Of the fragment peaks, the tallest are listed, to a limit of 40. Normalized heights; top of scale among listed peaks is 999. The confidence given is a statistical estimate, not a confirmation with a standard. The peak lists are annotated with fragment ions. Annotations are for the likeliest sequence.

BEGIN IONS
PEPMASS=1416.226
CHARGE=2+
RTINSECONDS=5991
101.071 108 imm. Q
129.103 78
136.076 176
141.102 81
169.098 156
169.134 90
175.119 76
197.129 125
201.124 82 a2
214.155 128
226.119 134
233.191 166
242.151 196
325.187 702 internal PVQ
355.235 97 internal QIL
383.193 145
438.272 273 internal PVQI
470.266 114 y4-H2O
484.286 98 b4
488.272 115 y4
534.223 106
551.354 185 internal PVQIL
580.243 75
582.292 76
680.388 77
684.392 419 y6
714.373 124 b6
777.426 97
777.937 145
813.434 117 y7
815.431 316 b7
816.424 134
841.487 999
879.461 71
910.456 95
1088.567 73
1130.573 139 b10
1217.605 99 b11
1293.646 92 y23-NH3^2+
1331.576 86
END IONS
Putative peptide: EVVRTETPAFSGVLQFEQEPVQILD
Confidence: 90%
Bonds covered: 8 of 24
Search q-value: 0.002
Residues whose order the peaks leave open: E1-R4, T5-E6, P8-F10, G12-Q18, P20-V21, Q22-D25

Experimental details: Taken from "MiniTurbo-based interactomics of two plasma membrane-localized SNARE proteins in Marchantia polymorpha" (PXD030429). Species: Marchantia polymorpha. The sample was digested using trypsin. Measured on Q Exactive (HCD).